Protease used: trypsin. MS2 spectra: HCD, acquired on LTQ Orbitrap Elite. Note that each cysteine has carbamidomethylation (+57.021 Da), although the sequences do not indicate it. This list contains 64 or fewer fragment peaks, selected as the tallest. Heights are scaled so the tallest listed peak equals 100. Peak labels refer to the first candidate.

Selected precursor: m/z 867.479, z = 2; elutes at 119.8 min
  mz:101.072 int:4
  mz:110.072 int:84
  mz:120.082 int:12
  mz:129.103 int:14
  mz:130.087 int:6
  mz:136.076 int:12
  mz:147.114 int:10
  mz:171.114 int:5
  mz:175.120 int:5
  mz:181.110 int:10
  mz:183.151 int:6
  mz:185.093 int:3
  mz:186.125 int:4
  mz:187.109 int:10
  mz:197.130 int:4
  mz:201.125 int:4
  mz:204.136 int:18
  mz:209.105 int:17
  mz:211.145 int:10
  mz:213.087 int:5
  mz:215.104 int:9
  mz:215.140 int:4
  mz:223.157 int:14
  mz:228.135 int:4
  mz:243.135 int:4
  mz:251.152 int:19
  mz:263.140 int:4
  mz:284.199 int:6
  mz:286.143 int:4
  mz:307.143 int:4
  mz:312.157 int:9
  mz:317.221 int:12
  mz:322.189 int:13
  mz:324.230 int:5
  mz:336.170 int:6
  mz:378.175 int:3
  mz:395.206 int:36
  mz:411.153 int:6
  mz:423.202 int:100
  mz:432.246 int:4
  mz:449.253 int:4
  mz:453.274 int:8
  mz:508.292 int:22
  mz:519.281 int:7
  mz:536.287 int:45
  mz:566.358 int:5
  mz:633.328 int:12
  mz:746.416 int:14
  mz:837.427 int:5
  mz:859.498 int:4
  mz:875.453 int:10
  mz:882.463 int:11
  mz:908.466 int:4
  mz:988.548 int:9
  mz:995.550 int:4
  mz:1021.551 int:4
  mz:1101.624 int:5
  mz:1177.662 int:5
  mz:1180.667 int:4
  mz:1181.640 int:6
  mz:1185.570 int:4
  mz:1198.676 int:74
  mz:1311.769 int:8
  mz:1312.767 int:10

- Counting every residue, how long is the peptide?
  A total of 16 residues.

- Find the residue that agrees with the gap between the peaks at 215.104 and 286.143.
  Difference 71.039, in line with alanine (A) (residue mass 71.037).

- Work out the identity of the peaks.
  b(4) at 423.20, immonium H at 110.07, y(11) at 1198.68, b(5) at 536.29, a(4) at 395.21, a(5) at 508.29, internal HL at 251.15, y(2) at 204.14, internal AH at 209.11, y(1)-H2O at 129.10, internal HL-CO at 223.16, internal AHL at 322.19, y(3) at 317.22, internal LP at 211.15, y(1) at 147.11, y(8) at 875.45, y(12) M+1 at 1312.77, a(2) at 187.11, internal AH-CO at 181.11, b(9) at 988.55, b(2) at 215.10, y(12) at 1311.77, internal PLIE at 453.27, y(5) at 519.28, internal LP-CO at 183.15, y(1)-NH3 at 130.09, y(11)-NH3 at 1181.64, internal PLIEL at 566.36, internal LPL at 324.23, internal VA at 171.11, y(11)-H2O at 1180.67, internal IE at 243.14, y(4) at 432.25, y(2)-H2O at 186.13, b(3) at 286.14, internal LN at 228.14, internal IE-CO at 215.14

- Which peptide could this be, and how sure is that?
  DVAHLPLIELNSDLGK
Est. probability: 99%

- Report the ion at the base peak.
  For m/z 423.202, the assignment is b(4): the first 4 residues (DVAH), charge 1+.